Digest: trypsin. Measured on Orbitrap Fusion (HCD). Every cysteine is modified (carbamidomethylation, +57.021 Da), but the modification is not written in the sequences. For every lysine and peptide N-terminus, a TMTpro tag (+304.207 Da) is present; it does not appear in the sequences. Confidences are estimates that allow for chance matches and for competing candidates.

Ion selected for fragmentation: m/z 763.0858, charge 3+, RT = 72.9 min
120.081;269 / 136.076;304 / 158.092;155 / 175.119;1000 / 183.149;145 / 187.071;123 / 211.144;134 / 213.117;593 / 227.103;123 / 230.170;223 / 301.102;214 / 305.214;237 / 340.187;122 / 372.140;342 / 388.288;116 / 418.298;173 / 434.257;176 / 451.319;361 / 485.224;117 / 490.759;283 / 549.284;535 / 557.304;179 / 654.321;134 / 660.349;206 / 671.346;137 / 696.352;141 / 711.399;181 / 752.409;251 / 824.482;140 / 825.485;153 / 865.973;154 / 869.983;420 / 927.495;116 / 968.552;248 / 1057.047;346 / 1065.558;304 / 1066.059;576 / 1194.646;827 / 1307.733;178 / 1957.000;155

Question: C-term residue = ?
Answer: It is arginine (R).

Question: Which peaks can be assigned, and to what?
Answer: 120.081 = F immonium, 158.092 = y1-NH3+, 175.119 = y1+, 183.149 = internal IP-CO, 211.144 = internal IP, 227.103 = internal PE, 305.214 = tag ion, 340.187 = internal IPE, 434.257 = b1+, 490.759 = b5++, 549.284 = b2+, 557.304 = y5+, 654.321 = y6-NH3+, 660.349 = b8++, 671.346 = y6+, 696.352 = b3+, 752.409 = b10++, 865.973 = b12++, 869.983 = y15++, 927.495 = y16++, 968.552 = y9+, 1194.646 = y11+, 1307.733 = y12+

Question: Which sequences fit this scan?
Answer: EDFQRIPELAINPLGDR
Reliability: near certain

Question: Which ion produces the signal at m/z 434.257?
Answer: m/z 434.257, ion b1+, the first residue (E), charge 1+.

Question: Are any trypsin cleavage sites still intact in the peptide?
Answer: 1 (after R5).

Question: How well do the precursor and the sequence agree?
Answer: Referenced to the computed m/z of 763.0837, the error is +2.7 ppm.